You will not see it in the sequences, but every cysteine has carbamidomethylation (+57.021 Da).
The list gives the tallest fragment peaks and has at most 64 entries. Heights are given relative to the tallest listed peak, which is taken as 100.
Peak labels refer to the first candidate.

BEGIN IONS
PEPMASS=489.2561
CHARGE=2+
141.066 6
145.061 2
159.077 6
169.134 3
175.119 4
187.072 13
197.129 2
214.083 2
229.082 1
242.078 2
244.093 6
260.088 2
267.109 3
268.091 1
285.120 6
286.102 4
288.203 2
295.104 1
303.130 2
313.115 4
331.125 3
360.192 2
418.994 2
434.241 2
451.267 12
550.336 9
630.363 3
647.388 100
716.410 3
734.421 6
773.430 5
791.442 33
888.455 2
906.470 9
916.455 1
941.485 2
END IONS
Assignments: 175.119 y(1) +R, 288.203 y(2) +L, 451.267 y(3) +Y, 550.336 y(4) +V, 647.388 y(5) +P, 734.421 y(6) +S, 791.442 y(7) +G, 906.470 y(8) +D, 187.072 b(2) +AD, 244.093 b(3) +G, 331.125 b(4) +S, 434.241 y(3)-NH3, 630.363 y(5)-NH3, 716.410 y(6)-H2O, 773.430 y(7)-H2O, 888.455 y(8)-H2O, 313.115 b(4)-H2O, 159.077 a(2), 303.130 a(4), 145.061 int(GS), 169.134 int(PV-CO), 197.129 int(PV), 242.078 int(DGS-H2O), 260.088 int(DGS), 360.192 int(PVY)
Possible identities:
  ADGSPVYLR 99%
Mods: none | Share of listed intensity explained: 89% | Bonds covered: 8 of 8 | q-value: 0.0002 | Measured neutral mass: 976.498 Da | Order not shown by the fragments: none

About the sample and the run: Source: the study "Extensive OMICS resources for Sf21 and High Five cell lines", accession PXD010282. The study's record names Spodoptera frugiperda and Trichoplusia ni. Recorded for this sample: strain: High Five; material: cells; extract: tryptic peptides, high pH reversed-phase prefractionated; method: MaxQuant Andromeda peak list, HCD FTMS. Proteolysis was carried out with trypsin. Multiply charged fragments may be listed at their singly charged m/z, since the data were charge-deconvoluted.